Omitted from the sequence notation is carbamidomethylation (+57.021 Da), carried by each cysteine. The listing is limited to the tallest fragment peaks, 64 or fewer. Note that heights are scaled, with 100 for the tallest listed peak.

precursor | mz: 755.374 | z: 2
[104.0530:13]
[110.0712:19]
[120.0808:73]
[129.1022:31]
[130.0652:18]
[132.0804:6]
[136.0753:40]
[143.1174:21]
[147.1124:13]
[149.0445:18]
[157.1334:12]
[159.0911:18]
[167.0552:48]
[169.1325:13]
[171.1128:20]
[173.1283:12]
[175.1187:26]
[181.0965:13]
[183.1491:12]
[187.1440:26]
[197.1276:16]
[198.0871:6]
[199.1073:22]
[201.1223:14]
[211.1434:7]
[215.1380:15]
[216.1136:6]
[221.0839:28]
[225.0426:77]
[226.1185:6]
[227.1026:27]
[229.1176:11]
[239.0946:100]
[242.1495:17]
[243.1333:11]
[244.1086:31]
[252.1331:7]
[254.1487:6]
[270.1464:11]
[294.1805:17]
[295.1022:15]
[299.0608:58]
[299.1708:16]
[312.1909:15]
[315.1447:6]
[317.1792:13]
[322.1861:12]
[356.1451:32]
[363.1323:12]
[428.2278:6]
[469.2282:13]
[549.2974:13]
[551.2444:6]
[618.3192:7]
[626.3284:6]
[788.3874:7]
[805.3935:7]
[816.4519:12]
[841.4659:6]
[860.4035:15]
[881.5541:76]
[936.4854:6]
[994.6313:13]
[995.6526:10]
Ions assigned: 104.0530 -> imm. M, 136.0753 -> imm. Y, 159.0911 -> imm. W, 171.1128 -> y2-H2O+, 216.1136 -> a2+, 244.1086 -> b2+, 299.1708 -> y3-H2O+, 315.1447 -> b3+, 317.1792 -> y3+, 551.2444 -> y5+, 626.3284 -> b6+
Possible peptides: {"GWAPTLIGYSM(ox)QGL": "55%"}

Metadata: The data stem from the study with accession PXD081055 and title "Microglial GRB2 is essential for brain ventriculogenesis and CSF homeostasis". organism=Mus musculus. Whole brain lysed in RIPA, reduced, alkylated, chloroform/methanol precipitated, LysC/trypsin digested, C18 desalted; nanoLC (nanoACQUITY C18, 180 min gradient) on Q Exactive Plus, data-dependent top-20 HCD, label-free quantification. The sample: material: whole brain; genotype: wild type (Grb2 fl/fl control). The peptides come from proteins digested with trypsin. Which instrument and fragmentation? Q Exactive Plus and HCD.